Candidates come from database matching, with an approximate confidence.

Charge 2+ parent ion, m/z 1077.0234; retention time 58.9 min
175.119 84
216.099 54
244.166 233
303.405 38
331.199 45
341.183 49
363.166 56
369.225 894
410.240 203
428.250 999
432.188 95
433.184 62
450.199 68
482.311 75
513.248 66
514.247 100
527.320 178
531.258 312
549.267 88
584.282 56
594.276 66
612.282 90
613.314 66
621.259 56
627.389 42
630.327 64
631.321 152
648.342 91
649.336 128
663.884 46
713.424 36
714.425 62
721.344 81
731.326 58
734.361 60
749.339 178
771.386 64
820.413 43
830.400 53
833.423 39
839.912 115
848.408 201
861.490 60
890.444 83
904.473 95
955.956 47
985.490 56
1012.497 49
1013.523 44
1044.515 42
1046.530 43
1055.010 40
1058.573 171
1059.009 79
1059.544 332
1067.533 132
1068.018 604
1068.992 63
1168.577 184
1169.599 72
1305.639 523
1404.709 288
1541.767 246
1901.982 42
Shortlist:
1. ELMTHHVHTYGLIMGGSNR (0.99)
PTMs: none | Monoisotopic mass: 2152.0306 Da | Bond coverage: 12 of 18 | Protein match: ATP-dependent RNA helicase DDX18 (DDX18, Q9NVP1) | Species: Homo sapiens
Assigned peaks: y1 +R at 175.119, y7 at 734.361, y9 +GL at 904.473, y10 +Y at 1067.533, y11 +T at 1168.577, y12 +H at 1305.639, y13 +V at 1404.709, y14 +H at 1541.767, y14 2+ at 771.386, y15 2+ +H at 839.912, y16 2+ +T at 890.444, y17 2+ +M at 955.956, y18 2+ +L at 1012.497, b5 at 612.282, b6 +H at 749.339, b7 +V at 848.408, b5-H2O at 594.276, b6-H2O at 731.326, b7-H2O at 830.400, a6 at 721.344, a7 at 820.413, precursor-H2O 2+ at 1068.018

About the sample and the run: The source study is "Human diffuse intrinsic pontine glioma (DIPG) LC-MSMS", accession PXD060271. Sample source (organism): Homo sapiens. Proteolysis: trypsin. Instrument = Q Exactive HF; fragmentation = HCD.